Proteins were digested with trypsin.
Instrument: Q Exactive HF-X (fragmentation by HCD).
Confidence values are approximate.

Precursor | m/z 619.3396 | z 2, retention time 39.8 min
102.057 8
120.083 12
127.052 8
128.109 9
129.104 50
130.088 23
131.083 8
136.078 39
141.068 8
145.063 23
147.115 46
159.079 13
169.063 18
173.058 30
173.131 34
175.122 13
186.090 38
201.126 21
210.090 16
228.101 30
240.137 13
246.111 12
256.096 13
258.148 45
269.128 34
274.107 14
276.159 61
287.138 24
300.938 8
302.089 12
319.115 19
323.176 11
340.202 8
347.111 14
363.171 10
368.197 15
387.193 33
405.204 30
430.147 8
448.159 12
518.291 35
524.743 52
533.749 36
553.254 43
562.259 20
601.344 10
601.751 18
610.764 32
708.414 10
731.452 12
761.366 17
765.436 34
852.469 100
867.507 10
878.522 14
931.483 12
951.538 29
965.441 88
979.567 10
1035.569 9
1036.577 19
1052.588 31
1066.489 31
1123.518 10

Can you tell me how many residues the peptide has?
12 residues.

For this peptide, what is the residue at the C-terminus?
R = arginine.

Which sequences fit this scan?
GQTVSGGSILYR
Certainty: almost certain

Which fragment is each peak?
ion	m/z
imm. Y	136.078
b2-NH3	169.063
y1	175.122
b2	186.090
internal-GSI-H2O	240.137
internal-GSI	258.148
b3-H2O	269.128
b3	287.138
b4-H2O	368.197
y6	708.414
y7	765.436
y8	852.469
y9	951.538
y10-NH3	1035.569
y10	1052.588